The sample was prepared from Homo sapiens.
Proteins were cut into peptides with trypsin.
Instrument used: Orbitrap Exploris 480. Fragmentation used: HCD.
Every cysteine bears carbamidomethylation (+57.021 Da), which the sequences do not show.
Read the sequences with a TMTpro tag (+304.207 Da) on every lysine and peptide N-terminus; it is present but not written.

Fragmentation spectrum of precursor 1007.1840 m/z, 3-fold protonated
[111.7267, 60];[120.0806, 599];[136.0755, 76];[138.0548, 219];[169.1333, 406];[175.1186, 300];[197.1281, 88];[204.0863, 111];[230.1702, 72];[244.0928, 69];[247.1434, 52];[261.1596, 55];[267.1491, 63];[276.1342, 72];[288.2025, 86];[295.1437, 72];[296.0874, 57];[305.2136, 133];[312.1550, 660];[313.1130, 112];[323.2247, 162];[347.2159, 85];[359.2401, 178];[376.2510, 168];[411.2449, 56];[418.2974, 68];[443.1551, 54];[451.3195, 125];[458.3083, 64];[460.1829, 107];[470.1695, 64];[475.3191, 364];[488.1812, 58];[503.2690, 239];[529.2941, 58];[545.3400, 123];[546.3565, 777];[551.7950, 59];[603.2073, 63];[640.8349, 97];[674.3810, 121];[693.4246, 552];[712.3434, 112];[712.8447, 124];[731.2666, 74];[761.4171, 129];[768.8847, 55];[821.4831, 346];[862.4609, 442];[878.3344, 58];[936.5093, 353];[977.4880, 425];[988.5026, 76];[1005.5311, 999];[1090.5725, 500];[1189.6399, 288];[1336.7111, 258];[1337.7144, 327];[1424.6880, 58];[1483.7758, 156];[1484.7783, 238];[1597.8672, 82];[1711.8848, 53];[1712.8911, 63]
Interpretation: AVAFQDCP[Oxidation]VDLFFVLDTSESVALR
Probability correct: 0.75
Precursor neutral mass: 3018.530 Da
Labelled peaks: 120.0806 immonium F; 175.1186 y1; 244.0928 QD internal; 247.1434 FV internal; 261.1596 LF internal; 267.1491 FF-28 internal; 276.1342 FQ internal; 288.2025 y2; 295.1437 FF internal; 305.2136 whole tag; 359.2401 y3; 376.2510 b1; 458.3083 y4; 475.3191 b2; 488.1812 DCP[Oxidation]V internal; 545.3400 y5; 546.3565 b3; 674.3810 y6; 693.4246 b4; 761.4171 y7; 821.4831 b5; 862.4609 y8; 936.5093 b6; 977.4880 y9; 1090.5725 y10; 1189.6399 y11; 1336.7111 y12; 1337.7144 y12 M+1; 1483.7758 y13; 1484.7783 y13 M+1; 1711.8848 y15; 1712.8911 y15 M+1